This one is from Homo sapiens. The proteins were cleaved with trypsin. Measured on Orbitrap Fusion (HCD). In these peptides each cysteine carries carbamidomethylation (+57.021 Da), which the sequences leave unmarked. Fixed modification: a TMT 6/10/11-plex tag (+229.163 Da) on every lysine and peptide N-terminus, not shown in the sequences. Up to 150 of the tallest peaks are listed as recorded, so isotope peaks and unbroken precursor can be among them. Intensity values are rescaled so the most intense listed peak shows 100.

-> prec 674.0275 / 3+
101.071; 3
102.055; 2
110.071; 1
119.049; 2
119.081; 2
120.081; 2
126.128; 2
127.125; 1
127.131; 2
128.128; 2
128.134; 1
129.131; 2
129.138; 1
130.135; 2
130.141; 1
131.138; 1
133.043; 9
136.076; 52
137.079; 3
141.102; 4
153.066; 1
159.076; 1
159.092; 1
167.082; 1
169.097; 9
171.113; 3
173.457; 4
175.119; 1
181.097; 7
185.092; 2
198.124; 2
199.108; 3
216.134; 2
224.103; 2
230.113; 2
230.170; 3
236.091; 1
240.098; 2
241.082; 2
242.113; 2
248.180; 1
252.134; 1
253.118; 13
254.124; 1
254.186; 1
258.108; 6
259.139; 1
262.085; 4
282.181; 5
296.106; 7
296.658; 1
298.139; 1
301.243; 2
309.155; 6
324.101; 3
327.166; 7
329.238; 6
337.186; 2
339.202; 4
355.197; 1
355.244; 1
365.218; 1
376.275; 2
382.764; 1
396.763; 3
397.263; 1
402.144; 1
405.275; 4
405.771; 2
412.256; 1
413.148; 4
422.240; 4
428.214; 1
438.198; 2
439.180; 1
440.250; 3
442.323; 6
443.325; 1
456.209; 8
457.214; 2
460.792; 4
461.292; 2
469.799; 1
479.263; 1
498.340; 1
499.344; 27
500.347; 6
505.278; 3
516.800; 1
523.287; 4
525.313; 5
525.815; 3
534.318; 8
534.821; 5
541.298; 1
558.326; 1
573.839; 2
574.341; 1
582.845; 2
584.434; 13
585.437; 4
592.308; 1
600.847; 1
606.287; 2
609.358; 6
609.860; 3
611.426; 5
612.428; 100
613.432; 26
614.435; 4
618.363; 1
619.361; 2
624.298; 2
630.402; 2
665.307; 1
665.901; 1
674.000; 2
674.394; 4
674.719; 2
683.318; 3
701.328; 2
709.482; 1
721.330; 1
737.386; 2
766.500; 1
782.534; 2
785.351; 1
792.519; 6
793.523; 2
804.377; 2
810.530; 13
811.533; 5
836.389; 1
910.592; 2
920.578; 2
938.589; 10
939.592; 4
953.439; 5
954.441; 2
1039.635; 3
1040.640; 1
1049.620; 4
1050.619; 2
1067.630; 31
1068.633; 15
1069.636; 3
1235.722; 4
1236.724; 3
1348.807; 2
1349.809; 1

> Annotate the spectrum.
ion	m/z
y2	253.118
y3	413.148
y7	785.351
y9	953.439
b1	329.238
b2	442.323
b3	499.344
b4	612.428
b5	709.482
b6	810.530
b7	938.589
b8	1067.630
b10	1235.722
b11	1348.807
b6-18	792.519
b7-18	920.578
b8-18	1049.620
a1	301.243
a4	584.434
a6	782.534
a7	910.592
a8	1039.635
internal PA-28	141.102
internal GT	159.076
internal PA	169.097
internal LG	171.113
internal PT-18	181.097
internal PT	199.108
internal TQ	230.113
internal QE-18	240.098
internal QE	258.108
internal TC	262.085
internal PAL	282.181
internal CY-28	296.106
internal EPA	298.139
internal PTQ-18	309.155
internal CY	324.101
internal PTQ	327.166
internal PALG	339.202
internal LPTQ	440.250
internal PTQE	456.209
internal PALGTT	541.298
internal PTQEPA	624.298
Q immonium	101.071
E immonium	102.055
C(cam) immonium	133.043
Y immonium	136.076
cleaved tag	230.170
tag reporter	126.128
tag reporter	127.125
tag reporter	127.131
tag reporter	128.128
tag reporter	128.134
tag reporter	129.131
tag reporter	129.138
tag reporter	130.135
tag reporter	130.141
tag reporter	131.138
Y immonium iso1	137.079
y2 iso1	254.124
b2 iso1	443.325
internal PTQE iso1	457.214
b3 iso1	500.347
a4 iso1	585.437
b4 iso1	613.432
b4 iso2	614.435
b6-18 iso1	793.523
b6 iso1	811.533
b7 iso1	939.592
y9 iso1	954.441
a8 iso1	1040.640
b8-18 iso1	1050.619
b8 iso1	1068.633
b8 iso2	1069.636
b10 iso1	1236.724
b11 iso1	1349.809

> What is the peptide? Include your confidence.
VLGLPTQEPALGTTCYA
Estimated probability: 0.99

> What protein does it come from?
Kallikrein-2 (KLK2, P20151), residues 138 to 154.